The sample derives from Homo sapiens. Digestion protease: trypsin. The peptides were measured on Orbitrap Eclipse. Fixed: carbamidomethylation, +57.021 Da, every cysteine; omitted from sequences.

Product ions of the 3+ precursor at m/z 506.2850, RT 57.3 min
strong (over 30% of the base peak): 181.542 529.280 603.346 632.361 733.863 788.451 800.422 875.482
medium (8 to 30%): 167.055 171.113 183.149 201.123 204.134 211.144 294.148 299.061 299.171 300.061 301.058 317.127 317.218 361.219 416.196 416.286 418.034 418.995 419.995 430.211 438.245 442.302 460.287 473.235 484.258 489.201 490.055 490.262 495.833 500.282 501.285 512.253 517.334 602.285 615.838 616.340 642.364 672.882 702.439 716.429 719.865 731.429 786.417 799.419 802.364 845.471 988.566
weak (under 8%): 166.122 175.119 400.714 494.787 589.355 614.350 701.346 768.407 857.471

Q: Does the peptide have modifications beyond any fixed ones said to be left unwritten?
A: No, nothing to report.

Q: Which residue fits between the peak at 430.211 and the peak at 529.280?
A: The spacing comes out at 99.069. That corresponds to valine (V), residue mass 99.068.

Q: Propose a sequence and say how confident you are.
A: LGQMVLSGVDTVLGK
Probability: 0.99

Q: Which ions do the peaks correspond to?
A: 204.13 (y2); 317.22 (y3); 416.29 (y4); 517.33 (y5); 632.36 (y6); 731.43 (y7); 788.45 (y8); 875.48 (y9); 438.25 (y9++); 988.57 (y10); 494.79 (y10++); 171.11 (b2); 299.17 (b3); 430.21 (b4); 529.28 (b5); 642.36 (b6); 786.42 (b8); 614.35 (y6-H2O); 857.47 (y9-H2O); 512.25 (b5-NH3); 768.41 (b8-H2O); 501.29 (a5); 500.28 (precursor-H2O+++); 201.12 (int(LS)); 317.13 (int(GQM)); 416.20 (int(GQMV))

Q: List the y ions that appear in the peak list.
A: y2, y3, y4, y5, y6, y7, y8, y9 and y10.